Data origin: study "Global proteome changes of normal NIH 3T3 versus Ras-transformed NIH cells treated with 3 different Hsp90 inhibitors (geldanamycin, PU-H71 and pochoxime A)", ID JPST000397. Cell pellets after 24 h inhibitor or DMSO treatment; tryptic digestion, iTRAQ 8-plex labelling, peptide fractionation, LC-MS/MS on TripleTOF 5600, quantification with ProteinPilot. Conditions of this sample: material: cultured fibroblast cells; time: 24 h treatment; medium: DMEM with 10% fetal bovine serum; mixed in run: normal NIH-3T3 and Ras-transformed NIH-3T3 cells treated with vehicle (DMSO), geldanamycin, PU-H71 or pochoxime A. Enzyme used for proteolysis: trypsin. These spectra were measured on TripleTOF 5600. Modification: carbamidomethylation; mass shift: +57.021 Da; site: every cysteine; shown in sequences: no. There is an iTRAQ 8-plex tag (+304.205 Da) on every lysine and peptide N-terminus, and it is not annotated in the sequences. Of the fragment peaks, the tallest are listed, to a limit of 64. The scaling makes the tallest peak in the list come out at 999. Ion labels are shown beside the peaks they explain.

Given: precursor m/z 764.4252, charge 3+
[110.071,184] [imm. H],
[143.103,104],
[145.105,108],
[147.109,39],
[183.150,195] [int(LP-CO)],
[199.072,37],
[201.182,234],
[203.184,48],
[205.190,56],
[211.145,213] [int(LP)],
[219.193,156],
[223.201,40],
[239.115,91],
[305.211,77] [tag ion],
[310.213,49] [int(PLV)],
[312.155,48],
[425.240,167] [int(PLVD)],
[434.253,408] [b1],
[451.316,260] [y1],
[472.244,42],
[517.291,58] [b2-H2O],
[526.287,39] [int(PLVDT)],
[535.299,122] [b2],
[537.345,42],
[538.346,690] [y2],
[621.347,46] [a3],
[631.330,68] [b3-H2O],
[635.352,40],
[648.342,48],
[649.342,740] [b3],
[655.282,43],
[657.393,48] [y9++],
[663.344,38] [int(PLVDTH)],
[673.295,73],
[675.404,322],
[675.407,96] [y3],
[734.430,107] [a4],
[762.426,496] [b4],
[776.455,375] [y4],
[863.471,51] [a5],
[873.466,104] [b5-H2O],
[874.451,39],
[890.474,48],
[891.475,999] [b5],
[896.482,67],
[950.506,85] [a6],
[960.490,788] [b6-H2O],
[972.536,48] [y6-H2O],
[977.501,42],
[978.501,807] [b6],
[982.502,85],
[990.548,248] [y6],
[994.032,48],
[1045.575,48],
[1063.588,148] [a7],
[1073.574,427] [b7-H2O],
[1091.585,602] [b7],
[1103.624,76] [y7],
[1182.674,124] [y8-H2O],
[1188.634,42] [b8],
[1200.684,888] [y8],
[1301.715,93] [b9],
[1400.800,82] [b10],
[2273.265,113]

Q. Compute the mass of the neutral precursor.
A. Subtract 1.00728 from the m/z and multiply the result by 3: 2290.254 Da.

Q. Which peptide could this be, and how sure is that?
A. ETNLESLPLVDTHSK [99%]

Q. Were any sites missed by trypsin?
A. No site was missed.